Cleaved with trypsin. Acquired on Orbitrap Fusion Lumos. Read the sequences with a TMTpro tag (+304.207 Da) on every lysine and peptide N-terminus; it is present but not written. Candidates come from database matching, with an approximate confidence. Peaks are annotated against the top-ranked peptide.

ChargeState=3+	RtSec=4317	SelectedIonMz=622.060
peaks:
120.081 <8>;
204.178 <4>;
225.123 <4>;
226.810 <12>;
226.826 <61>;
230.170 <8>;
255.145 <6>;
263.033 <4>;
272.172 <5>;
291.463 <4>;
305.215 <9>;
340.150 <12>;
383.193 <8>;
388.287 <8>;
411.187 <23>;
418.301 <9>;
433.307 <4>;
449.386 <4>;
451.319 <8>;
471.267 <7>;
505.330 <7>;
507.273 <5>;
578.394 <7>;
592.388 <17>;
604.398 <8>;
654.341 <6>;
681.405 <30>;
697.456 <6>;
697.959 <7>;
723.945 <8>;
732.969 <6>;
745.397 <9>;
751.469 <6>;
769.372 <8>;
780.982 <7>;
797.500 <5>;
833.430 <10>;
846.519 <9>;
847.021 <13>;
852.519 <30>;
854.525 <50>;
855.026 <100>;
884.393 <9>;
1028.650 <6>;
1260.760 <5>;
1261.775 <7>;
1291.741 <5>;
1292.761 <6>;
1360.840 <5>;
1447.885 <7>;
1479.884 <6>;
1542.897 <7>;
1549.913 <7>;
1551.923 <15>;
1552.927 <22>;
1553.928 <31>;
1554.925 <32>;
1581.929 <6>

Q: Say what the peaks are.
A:
- y2, 272.172
- y4, 471.267
- y6, 681.405
- y8, 1260.760
- y10++, 723.945
- b1, 418.301
- b2, 505.330
- b3, 604.398
- b4, 751.469
- b5++, 592.388
- b7++, 697.456
- b8++, 732.969
- y2-NH3, 255.145
- immonium F, 120.081
- intact tag, 305.215
- b7++ 13C, 697.959

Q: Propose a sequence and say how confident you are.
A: LSVFKPIAQPR
Posterior probability: 99%
Other candidates: n/a

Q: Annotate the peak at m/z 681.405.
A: m/z 681.405 is assigned as y6, that is, the last 6 residues (PIAQPR), charge 1+.

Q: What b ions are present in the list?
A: b1, b2, b3, b4, b5, b7 and b8.

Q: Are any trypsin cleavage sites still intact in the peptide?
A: Zero missed sites.

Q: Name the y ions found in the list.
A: y2, y4, y6, y8 and y10.